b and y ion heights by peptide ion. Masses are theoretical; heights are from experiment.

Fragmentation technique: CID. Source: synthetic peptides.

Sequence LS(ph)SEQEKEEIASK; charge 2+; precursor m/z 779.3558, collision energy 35
234.145 2 y2
305.182 9 y3
418.266 10 y4
531.277 2 y9++
547.309 12 y5
595.799 18 y10++
627.268 1 b10++
639.315 75 y11++
676.351 13 y6
722.814 100 y12++
754.266 6 b6
804.446 16 y7
882.360 4 b7
933.489 1 y8
1011.403 2 b8
1061.547 3 y9
1140.446 1 b9
1190.590 4 y10
1253.530 11 b10
1324.567 9 b11

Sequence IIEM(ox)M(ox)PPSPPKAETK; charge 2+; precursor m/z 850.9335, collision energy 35
248.160 4 y2
356.218 3 b3
377.203 2 y3
448.240 6 y4
477.766 2 y9++
503.253 6 b4
526.293 5 y10++
576.335 4 y5
599.810 5 y11++
650.289 20 b5
662.836 3 b12++
673.388 19 y6
727.357 4 b13++
737.849 27 y13++
747.342 4 b6
770.441 55 y7
777.881 9 b14++
794.391 10 y14++
857.473 2 y8
931.426 15 b8
954.525 9 y9
1028.479 1 b9
1051.578 100 y10
1125.532 1 b10
1198.614 8 y11
1253.627 3 b11
1324.664 2 b12
1345.649 2 y12
1453.707 10 b13
1474.692 2 y13
1554.754 1 b14

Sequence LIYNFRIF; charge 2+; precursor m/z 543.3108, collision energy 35
166.086 5 y1
227.175 25 b2
279.170 6 y2
390.239 6 b3
404.229 5 b6++
430.227 14 y6++
435.271 6 y3
460.771 8 b7++
486.769 3 y7++
504.282 4 b4
582.340 10 y4
651.350 2 b5
696.383 19 y5
807.451 9 b6
859.446 100 y6
920.535 11 b7
972.530 2 y7

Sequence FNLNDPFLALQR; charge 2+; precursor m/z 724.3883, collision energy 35
262.119 16 b2
303.178 11 y2
375.203 8 b3
416.262 29 y3
422.756 1 y7++
487.299 46 y4
489.246 7 b4
593.833 11 y10++
600.383 14 y5
604.273 38 b5
650.854 4 y11++
701.325 2 b6
747.451 4 y6
844.504 100 y7
848.394 5 b7
959.531 31 y8
961.478 15 b8
1032.515 12 b9
1073.574 35 y9
1145.599 7 b10
1186.658 18 y10
1273.658 4 b11

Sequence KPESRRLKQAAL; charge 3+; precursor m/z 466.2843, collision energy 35
203.139 1 y2
355.198 1 b3
402.235 1 y4
498.309 1 b8++
521.828 12 y9++
586.349 3 y10++
598.331 8 b5
633.375 34 b11++
634.875 100 y11++
643.414 4 y6

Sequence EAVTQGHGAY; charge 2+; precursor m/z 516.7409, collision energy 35
182.081 18 y1
201.087 13 b2
253.118 2 y2
300.155 9 b3
310.140 2 y3
367.167 58 y7++
401.203 4 b4
416.701 22 y8++
426.204 9 b9++
447.199 4 y4
452.220 2 y9++
504.220 100 y5
529.262 5 b5
632.279 44 y6
723.342 2 b7
733.326 98 y7
832.395 19 y8
851.401 16 b9

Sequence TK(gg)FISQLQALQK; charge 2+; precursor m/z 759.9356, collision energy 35
275.171 5 y2
344.193 25 b2
388.255 10 y3
458.267 2 y8++
459.293 26 y4
491.261 26 b3
530.793 7 b8++
566.311 3 b9++
587.351 22 y5
588.343 4 y10++
604.345 44 b4
622.854 3 b10++
686.883 3 b11++
691.377 10 b5
700.435 26 y6
709.412 7 y11++
819.436 11 b6
828.494 16 y7
915.526 98 y8
932.520 17 b7
1028.610 51 y9
1060.579 19 b8
1131.616 13 b9
1175.678 100 y10
1244.700 20 b10
1372.758 10 b11